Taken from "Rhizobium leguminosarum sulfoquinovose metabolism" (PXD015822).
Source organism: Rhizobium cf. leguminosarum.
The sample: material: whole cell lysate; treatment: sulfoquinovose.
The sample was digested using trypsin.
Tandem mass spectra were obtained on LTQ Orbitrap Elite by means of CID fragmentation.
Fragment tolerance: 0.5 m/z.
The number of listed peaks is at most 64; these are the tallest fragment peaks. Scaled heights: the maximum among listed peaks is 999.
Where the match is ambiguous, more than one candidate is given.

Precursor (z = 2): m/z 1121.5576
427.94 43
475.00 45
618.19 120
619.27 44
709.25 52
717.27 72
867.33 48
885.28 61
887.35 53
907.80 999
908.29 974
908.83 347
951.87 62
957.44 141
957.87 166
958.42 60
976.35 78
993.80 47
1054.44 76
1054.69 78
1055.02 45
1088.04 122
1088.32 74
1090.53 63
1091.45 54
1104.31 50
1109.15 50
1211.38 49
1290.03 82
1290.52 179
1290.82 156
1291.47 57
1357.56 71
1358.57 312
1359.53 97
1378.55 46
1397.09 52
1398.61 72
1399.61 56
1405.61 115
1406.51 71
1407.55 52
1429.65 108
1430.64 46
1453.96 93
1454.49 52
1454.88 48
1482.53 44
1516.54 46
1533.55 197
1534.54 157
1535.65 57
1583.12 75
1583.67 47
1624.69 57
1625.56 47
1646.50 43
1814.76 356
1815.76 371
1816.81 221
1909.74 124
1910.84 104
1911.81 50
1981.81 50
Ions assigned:
907.80	y17++
1815.76	y17+ iso1
1814.76	y17+
1533.55	y14+
1290.52	y12+
957.87	y18++
1534.54	y14+ iso1
1909.74	b18+
618.19	y6+
1405.61	y13+
1910.84	b18+ iso1
976.35	y9+
717.27	y7+
1406.51	y13+ iso1
1090.53	y10+
1624.69	b15+
1091.45	y10+ iso1
709.25	b7+
1625.56	b15+ iso1
1516.54	y14-NH3+
1055.02	y20-H2O++
619.27	y6+ iso1
427.94	b4+
Possible peptides:
1. DNVVPAIQDAENC[+57.0215]VVTAIASR, very high
Elemental formula: C93H156N28O34S
Intensity explained: 45%
Cleavages seen: 10 of 20
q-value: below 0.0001
Precursor neutral mass: 2241.101 Da